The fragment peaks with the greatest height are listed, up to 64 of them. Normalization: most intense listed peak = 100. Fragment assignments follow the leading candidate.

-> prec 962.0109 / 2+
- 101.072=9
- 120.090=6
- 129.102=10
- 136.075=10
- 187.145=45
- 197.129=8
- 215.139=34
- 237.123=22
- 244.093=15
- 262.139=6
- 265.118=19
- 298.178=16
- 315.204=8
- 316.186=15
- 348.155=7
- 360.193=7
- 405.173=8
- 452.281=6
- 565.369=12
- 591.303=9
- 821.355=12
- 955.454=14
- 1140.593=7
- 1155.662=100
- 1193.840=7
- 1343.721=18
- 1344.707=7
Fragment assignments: {"y2": 262.139, "y5": 591.303, "y11": 1155.662, "y13": 1343.721, "b2": 215.139, "b3": 316.186, "y1-18": 129.102, "b2-18": 197.129, "b3-18": 298.178, "a2": 187.145, "internal TY-28": 237.123, "internal TY": 265.118, "internal PAGILL": 565.369, "imm. Y": 136.075}
Best candidate: TITYTGMPAGILLTVEDK
P(correct): 90%
Elemental formula: C86H143N19O28S; Share of listed intensity explained: 74%; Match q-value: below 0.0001; Protein: UPF0173 metal-dependent hydrolase YtkL (ytkL, Q795U4); Residues: 119-136; Species: Bacillus subtilis; Order taken from the database: T1-I2, Y4-T5, G6-M7, P8-L13, T14-E16, D17-K18

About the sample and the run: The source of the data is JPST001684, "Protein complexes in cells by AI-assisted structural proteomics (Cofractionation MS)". Species sampled: Bacillus subtilis subsp. subtilis str. 168. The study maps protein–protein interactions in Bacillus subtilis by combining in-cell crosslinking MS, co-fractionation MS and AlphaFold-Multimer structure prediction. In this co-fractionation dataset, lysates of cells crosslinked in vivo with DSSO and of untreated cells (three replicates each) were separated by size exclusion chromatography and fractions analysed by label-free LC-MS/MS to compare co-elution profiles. Sample conditions: strain: 168. The digesting enzyme was trypsin. The instrument was Q Exactive.